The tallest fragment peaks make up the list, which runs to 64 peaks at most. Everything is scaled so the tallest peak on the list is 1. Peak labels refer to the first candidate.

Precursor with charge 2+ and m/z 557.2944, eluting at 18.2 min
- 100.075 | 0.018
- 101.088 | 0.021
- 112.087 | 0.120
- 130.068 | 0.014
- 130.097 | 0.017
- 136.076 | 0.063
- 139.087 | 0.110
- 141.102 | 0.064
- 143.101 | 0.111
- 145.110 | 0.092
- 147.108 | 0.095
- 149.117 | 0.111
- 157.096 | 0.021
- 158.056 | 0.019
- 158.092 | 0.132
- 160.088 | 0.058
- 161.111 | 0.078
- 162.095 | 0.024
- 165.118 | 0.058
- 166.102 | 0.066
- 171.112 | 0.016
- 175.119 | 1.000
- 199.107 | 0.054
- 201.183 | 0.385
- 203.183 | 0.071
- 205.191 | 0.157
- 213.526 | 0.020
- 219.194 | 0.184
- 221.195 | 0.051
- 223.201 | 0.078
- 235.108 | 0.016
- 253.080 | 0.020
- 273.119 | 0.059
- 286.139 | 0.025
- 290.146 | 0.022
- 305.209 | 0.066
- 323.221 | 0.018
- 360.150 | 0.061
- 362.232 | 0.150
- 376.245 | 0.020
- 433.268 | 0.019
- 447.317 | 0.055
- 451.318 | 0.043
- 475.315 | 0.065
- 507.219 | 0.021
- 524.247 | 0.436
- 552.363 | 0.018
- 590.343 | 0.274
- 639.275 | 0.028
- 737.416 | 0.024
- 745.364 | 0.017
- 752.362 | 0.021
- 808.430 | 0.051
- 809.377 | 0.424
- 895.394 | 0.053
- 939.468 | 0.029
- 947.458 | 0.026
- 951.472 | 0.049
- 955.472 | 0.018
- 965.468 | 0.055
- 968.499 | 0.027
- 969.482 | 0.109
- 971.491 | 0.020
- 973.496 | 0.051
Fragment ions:
y1 175.119
y2 290.146
y4 524.247
y5 639.275
y6 752.362
b1 362.232
b2 475.315
b3 590.343
b4 737.416
b6 939.468
y1-NH3 158.092
y2-NH3 273.119
y3-NH3 360.150
y4-NH3 507.219
a2 447.317
internal-FS 235.108
Imm-R-NH3 112.087
Ranked matches:
1. [iTRAQ8plex]-GLDFSDR	99%
Explained intensity: 44%
Cleavages seen: 6 of 6
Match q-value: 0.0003
Observed mass: 1112.574 Da
Stretches of unproven order: none

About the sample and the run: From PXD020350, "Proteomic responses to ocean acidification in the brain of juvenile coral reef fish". The sample was sourced from Acanthochromis polyacanthus. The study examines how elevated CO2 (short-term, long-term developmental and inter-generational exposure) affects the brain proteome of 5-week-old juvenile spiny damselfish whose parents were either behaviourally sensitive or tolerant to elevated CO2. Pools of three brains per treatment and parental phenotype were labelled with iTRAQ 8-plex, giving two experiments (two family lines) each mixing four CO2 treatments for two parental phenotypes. Digestion of the proteins employed trypsin. Note that the instrument was Q Exactive HF.